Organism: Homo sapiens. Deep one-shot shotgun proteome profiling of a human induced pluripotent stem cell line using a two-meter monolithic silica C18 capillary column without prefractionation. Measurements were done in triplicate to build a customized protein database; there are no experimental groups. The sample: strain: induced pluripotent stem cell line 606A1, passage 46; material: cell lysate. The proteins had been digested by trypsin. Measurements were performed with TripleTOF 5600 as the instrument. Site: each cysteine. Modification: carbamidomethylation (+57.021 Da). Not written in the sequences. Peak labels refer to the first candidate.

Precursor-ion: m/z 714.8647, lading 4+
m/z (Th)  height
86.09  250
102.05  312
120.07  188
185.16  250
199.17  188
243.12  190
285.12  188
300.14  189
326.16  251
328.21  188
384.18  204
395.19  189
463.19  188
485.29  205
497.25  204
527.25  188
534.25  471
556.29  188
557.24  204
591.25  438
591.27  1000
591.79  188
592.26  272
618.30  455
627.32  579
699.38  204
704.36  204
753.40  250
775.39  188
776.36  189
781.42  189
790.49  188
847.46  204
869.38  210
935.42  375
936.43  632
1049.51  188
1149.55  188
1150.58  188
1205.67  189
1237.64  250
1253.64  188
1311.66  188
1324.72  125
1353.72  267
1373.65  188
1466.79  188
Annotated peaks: 534.25 (y4); 591.27 (y5 +G); 704.36 (y6 +L); 775.39 (y7 +A); 935.42 (y8 +C); 1149.55 (y10 +TL); 591.79 (b11²⁺); 1253.64 (b12 +A); 627.32 (b12²⁺); 1373.65 (y12-H2O); 618.30 (b12-H2O²⁺); 781.42 (b15-NH3²⁺)
Peptide call: IVGCTHITAQTAVLIETLCALGAQCR
Match probability: 0.90
Protein: S-adenosylhomocysteine hydrolase-like protein 1 (AHCYL1, O43865) | Location: 148-173 | Protein's organism: Homo sapiens | Precursor neutral mass: 2855.430 Da